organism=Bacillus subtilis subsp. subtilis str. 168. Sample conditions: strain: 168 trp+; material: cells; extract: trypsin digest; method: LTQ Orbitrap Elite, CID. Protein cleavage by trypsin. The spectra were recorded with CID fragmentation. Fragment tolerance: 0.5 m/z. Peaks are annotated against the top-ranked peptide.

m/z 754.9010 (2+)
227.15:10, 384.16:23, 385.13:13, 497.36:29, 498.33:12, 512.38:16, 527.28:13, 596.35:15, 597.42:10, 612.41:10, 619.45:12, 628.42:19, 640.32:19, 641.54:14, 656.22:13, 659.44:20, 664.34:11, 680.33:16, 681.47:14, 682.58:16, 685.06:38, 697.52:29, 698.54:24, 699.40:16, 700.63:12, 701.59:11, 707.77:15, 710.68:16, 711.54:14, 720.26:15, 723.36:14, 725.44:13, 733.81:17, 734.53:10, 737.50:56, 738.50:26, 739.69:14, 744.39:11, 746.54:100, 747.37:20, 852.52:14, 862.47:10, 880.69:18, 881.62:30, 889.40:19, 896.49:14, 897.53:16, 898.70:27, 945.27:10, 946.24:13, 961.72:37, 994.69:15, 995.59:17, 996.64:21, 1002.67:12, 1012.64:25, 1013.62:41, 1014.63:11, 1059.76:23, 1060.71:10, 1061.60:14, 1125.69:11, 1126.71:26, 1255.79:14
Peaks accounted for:
596.35  y5+
697.52  y6+ +T
897.53  y8+ +SL
1125.69  y10+ +LD
384.16  b3+ +(+26)-DLE
612.41  b5+ +LD
227.15  a2+
497.36  b4+ or y4+
994.69  b9-H2O+ or y9-H2O+
1012.64  y9+ or b9+
Interpretation: (+26)-DLELDSLTVVNHK
Confidence in the match: fair, 80%